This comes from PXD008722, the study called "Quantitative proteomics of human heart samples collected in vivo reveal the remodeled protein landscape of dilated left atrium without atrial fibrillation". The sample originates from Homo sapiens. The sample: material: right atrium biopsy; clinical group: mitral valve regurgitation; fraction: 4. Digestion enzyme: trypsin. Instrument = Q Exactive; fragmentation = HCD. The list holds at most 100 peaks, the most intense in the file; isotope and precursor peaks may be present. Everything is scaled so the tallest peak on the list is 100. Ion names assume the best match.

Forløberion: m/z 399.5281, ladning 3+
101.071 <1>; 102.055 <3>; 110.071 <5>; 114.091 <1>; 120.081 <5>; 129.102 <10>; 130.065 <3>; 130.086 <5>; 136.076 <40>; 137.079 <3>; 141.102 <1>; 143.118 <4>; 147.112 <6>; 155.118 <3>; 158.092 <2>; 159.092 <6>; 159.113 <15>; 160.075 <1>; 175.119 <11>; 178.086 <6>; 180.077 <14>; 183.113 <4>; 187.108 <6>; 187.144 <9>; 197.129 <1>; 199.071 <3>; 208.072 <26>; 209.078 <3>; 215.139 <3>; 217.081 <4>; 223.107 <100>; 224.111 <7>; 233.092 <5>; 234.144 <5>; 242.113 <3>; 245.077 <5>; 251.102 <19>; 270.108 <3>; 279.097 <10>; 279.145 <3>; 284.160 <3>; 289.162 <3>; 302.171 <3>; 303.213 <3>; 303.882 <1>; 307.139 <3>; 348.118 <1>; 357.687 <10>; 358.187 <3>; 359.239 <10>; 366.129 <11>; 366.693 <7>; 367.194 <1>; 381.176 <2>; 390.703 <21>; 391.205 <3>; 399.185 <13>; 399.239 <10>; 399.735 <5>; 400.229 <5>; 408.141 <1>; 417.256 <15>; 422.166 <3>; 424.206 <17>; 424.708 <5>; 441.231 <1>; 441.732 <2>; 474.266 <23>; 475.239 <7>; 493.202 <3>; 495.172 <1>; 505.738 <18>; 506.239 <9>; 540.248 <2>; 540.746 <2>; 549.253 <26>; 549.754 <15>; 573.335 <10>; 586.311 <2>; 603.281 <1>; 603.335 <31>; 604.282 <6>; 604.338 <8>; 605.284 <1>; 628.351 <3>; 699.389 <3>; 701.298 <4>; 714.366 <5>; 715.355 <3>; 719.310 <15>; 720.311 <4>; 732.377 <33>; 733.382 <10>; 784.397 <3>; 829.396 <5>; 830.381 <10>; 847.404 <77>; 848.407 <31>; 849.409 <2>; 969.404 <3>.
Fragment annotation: 102.055 immonium E | 129.102 y1-H2O | 130.086 y1-NH3 | 136.076 immonium Y | 137.079 immonium Y isotope | 147.112 y1 | 159.092 immonium W | 159.113 a2 | 187.108 b2 | 217.081 int(DE-CO) | 223.107 int(SY-CO) | 224.111 int(SY-CO) isotope | 233.092 int(SY-H2O) | 245.077 int(DE) | 251.102 int(SY) | 279.097 int(YD) | 302.171 y4++ | 303.213 y2 | 348.118 int(SYD-H2O) | 357.687 y5-H2O++ | 358.187 y5-H2O++ isotope | 366.129 int(SYD) | 366.693 y5++ | 367.194 y5++ isotope | 408.141 int(YDE) | 417.256 y3 | 424.206 y6++ | 424.708 y6++ isotope | 495.172 int(SYDE) | 505.738 y7++ | 506.239 y7++ isotope | 540.248 y8-H2O++ | 540.746 y8-H2O++ isotope | 549.253 y8++ | 549.754 y8++ isotope | 586.311 y4-NH3 | 603.335 y4 | 604.338 y4 isotope | 714.366 y5-H2O | 715.355 y5-NH3 | 732.377 y5 | 733.382 y5 isotope | 829.396 y6-H2O | 830.381 y6-NH3 | 847.404 y6 | 848.407 y6 isotope | 849.409 y6 2nd isotope
Top hit: VSYDEWNRK, probability 0.99
Mods: none
Calculated mass: 1195.5622 Da
Precursor error: +0.2 ppm
Share of listed intensity explained: 68%
Bond coverage: 8 of 8
Protein: Glycogen debranching enzyme (AGL, P35573)